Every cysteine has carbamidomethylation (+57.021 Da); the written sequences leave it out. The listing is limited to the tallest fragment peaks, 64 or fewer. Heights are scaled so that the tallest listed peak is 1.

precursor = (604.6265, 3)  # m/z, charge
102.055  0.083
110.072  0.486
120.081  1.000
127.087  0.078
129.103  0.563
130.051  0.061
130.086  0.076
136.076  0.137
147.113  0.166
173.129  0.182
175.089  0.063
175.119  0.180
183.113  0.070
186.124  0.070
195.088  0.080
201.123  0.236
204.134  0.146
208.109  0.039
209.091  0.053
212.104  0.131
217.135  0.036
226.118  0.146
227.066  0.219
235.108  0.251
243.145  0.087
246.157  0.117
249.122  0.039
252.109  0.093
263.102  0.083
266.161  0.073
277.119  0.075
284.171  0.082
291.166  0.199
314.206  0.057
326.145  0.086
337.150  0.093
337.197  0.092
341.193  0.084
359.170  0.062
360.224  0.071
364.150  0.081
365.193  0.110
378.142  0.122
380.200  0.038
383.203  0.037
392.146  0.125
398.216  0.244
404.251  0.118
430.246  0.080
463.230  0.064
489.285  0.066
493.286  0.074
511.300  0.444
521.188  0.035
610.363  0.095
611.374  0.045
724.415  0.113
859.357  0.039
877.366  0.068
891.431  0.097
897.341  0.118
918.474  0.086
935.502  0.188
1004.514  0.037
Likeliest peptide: (ac)-SDFENKNPNNVLGGHK
Confidence: 0.99
Elemental formula: C77H118N24O27 | Error: -1.2 ppm | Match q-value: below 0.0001 | Protein: Conidiation-specific protein 6 (con-6, P34762) | Location: 2-17 | Species: Neurospora crassa | Residues whose order the peaks leave open: D2-F3, N5-N7, P8-N9
Annotation: 147.113 y1, 284.171 y2, 341.193 y3, 398.216 y4, 511.300 y5, 610.363 y6, 724.415 y7, 935.502 y9, 130.051 b1, 392.146 b3, 521.188 b4, 877.366 b7, 129.103 y1-H2O, 130.086 y1-NH3, 266.161 y2-H2O, 918.474 y9-NH3, 227.066 b2-H2O, 859.357 b7-H2O, 102.055 a1, 364.150 a3, 195.088 int(GH), 212.104 int(NP), 235.108 int(DF-CO), 243.145 int(NK), 249.122 int(FE-CO), 252.109 int(GGH), 263.102 int(DF), 277.119 int(FE), 326.145 int(NPN), 365.193 int(LGGH), 110.072 H immonium, 120.081 F immonium

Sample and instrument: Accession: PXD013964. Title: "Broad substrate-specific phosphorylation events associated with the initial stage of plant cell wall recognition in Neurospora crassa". Sampled organism(s): Neurospora crassa. Sample details: strain: FGSC 2489; genotype: wild type; medium: Vogel's salts, pre-grown on 2% sucrose; treatment: D-galacturonic acid + L-rhamnose; dose: 1 mM each; time: 2 minute. enzyme=trypsin. MS instrument: Q Exactive.